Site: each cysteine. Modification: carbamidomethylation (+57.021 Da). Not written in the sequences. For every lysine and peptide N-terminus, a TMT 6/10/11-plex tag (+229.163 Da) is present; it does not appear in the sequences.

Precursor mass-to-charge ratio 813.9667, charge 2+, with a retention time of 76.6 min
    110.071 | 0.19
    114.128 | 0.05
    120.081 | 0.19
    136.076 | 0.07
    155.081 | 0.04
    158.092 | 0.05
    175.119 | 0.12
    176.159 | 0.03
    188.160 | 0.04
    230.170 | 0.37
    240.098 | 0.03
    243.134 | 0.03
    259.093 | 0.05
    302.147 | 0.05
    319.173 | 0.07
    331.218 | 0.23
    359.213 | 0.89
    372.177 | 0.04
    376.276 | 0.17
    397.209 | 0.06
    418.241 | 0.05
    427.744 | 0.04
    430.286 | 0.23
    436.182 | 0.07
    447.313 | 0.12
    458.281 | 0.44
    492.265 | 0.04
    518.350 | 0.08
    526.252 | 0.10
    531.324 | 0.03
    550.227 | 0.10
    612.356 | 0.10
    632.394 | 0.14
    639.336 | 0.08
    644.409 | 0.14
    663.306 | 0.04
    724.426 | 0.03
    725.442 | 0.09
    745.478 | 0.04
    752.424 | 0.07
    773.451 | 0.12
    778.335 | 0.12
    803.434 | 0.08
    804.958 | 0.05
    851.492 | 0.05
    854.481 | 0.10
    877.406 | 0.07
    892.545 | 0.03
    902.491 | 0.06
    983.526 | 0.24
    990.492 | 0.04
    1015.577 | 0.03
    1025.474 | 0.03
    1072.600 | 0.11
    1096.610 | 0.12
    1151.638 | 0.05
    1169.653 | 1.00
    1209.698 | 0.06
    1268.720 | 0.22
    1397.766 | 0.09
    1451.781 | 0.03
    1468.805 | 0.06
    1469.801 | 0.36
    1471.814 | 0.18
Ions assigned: 175.119 y1 +R; 319.173 y3 +SG; 418.241 y4 +V; 531.324 y5 +L; 644.409 y6 +L; 773.451 y7 +E; 902.491 y8 +E; 1015.577 y9 +I; 1072.600 y10 +G; 1169.653 y11 +P; 1268.720 y12 +V; 359.213 b1 +E; 458.281 b2 +V; 612.356 b4 +PG; 725.442 b5 +I; 854.481 b6 +E; 983.526 b7 +E; 1096.610 b8 +L; 1209.698 b9 +L; 158.092 y1-NH3; 302.147 y3-NH3; 1151.638 y11-H2O; 331.218 a1; 430.286 a2; 804.958 precursor-H2O 2+; 155.081 int(PG); 243.134 int(IE); 259.093 int(EE); 372.177 int(IEE); 397.209 int(PGIE); 526.252 int(PGIEE); 639.336 int(PGIEEL); 230.170 cleaved tag
Candidate: EVPGIEELLVSGR - 99%
Mods: only the fixed ones | Calculated monoisotopic mass: 1625.9191 Da | Precursor mass error: -0.2 ppm | Matched intensity: 67% | Cleavages seen: 11 of 12 | Taxon: Homo sapiens | Precursor neutral mass: 1625.919 Da | Residues whose order the peaks leave open: S11-G12

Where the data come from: The biological material was derived from Homo sapiens. Conditions of this sample: strain: HEK293; material: cell lysate; treatment: anti-myc co-immunoprecipitation (PMP22 bait); extract: anti-myc immunoprecipitate; method: TMT 6-plex, MudPIT LC-MS/MS. Digestion was done with trypsin. Peptides were fragmented with HCD.